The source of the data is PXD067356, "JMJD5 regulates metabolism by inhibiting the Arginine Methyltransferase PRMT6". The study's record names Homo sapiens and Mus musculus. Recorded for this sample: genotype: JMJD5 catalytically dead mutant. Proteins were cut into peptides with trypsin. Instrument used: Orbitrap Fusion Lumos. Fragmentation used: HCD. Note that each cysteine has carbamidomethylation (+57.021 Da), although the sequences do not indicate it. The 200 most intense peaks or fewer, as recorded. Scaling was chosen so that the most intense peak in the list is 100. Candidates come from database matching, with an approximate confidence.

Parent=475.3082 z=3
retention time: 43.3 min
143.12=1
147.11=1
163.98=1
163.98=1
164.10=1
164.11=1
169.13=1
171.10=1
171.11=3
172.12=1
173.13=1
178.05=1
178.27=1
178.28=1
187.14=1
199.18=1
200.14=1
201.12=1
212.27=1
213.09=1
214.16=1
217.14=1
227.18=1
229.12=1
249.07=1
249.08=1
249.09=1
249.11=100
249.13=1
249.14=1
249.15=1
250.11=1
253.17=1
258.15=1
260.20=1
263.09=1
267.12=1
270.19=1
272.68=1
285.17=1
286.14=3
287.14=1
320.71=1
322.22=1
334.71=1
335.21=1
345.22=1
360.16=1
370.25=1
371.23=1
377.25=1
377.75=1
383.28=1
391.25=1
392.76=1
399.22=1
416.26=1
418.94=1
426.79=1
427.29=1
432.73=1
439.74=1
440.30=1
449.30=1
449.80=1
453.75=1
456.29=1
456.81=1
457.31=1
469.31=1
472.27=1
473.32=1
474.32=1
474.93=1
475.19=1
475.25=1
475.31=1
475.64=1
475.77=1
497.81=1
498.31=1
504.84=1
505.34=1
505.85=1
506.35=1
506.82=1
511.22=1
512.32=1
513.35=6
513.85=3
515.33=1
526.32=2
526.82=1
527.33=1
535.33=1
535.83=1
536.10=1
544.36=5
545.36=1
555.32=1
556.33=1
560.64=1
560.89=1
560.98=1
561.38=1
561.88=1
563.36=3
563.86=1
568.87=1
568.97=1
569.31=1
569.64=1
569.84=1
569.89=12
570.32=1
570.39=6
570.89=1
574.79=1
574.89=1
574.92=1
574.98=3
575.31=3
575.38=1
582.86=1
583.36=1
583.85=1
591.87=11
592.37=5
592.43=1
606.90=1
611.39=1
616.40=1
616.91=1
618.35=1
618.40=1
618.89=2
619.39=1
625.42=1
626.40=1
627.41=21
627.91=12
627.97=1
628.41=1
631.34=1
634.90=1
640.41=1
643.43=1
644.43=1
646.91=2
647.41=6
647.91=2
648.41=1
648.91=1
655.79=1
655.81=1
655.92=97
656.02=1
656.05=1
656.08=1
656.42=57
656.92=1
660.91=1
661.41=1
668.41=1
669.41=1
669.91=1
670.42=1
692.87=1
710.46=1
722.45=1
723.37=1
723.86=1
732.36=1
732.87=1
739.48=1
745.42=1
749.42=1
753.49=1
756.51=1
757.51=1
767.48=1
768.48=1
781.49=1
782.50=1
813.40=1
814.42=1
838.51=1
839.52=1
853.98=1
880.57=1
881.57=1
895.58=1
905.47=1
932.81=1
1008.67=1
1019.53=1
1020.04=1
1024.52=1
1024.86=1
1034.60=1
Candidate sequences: {"IGDILRLVAGRIK": "99%"}
PTMs: none
Formula: C64H118N20O16
Precursor mass error: -0.5 ppm
Taxon: Homo sapiens
Observed mass: 1422.903 Da
Order not shown by the fragments: G10-R11
Peak labels: 143.12 is a2 | 147.11 is y1 | 171.11 is b2 | 172.12 is b2+i | 199.18 is int IL-CO | 200.14 is y3-NH3^2 | 201.12 is int DI-CO | 227.18 is int IL | 229.12 is int DI | 258.15 is a3 | 260.20 is y2 | 270.19 is int LR | 272.68 is y5^2 | 285.17 is int AGR | 286.14 is b3 | 287.14 is b3+i | 322.22 is y6^2 | 334.71 is b6^2 | 335.21 is b6^2+i | 370.25 is y7-NH3^2 | 371.23 is a4 | 383.28 is int ILR | 391.25 is b7^2 | 399.22 is b4 | 440.30 is int RLVA | 456.29 is y4-NH3 | 456.81 is y8^2 | 457.31 is y8^2+i | 469.31 is parent-H2O^3 | 473.32 is y4 | 474.32 is y4+i | 475.31 is parent^3 | 475.64 is parent^3+i | 504.84 is y9-NH3^2 | 505.34 is y9-NH3^2+i | 513.35 is y9^2 | 513.85 is y9^2+i | 527.33 is y5-NH3 | 544.36 is y5 | 545.36 is y5+i | 561.38 is y10-NH3^2 | 561.88 is y10-NH3^2+i | 569.89 is y10^2 | 570.39 is y10^2+i | 570.89 is y10^2+2i | 582.86 is b11^2 | 583.36 is b11^2+i | 618.40 is y11-H2O^2 | 618.89 is y11-NH3^2 | 619.39 is y11-NH3^2+i | 626.40 is y6-NH3 | 627.41 is y11^2 | 627.91 is y11^2+i | 628.41 is y11^2+2i | 640.41 is a6 | 643.43 is y6 | 644.43 is y6+i | 646.91 is y12-H2O^2 | 647.41 is y12-NH3^2 | 647.91 is y12-NH3^2+i | 648.41 is y12-NH3^2+2i | 648.91 is y12-NH3^2+3i | 655.92 is y12^2 | 668.41 is b6 | 669.41 is b6+i | 670.42 is b6+2i | 739.48 is y7-NH3 | 753.49 is a7 | 756.51 is y7 | 757.51 is y7+i | 781.49 is b7 | 782.50 is b7+i | 880.57 is b8 | 881.57 is b8+i | 895.58 is y8-NH3 | 1008.67 is y9-NH3